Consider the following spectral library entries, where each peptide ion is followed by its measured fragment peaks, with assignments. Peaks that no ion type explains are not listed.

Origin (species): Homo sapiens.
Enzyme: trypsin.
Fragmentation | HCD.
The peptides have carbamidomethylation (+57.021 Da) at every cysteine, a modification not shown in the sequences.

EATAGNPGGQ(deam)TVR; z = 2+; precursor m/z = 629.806
183.076 4 b2-H2O
201.087 5 b2
230.113 1 int TAG
243.108 3 int AGN
274.186 1 y2
284.124 12 b3-H2O
302.135 4 b3
344.157 4 int TAGN
355.162 8 b4-H2O
358.190 10 y7++
375.236 4 y3
412.183 5 b5-H2O
526.223 3 b6-H2O
527.212 3 b6-NH3
529.765 1 y11++
561.300 4 y5
618.319 6 y6
698.348 1 y7-NH3
715.373 100 y7
829.418 13 y8
886.437 37 y9
957.474 17 y10
1058.511 9 y11
Assignment confidence: 99%

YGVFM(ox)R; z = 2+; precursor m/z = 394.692
120.081 7 immonium F
136.076 100 immonium Y
158.093 1 y1-NH3
175.119 14 y1
193.098 8 a2
221.093 17 b2
305.129 1 y2-NH3
322.158 4 y2
405.225 21 y3-CH4SO
452.198 1 y3-NH3
469.224 20 y3
504.293 18 y4-CH4SO
561.316 59 y5-CH4SO
568.295 11 y4
625.314 40 y5
Assignment confidence: 99%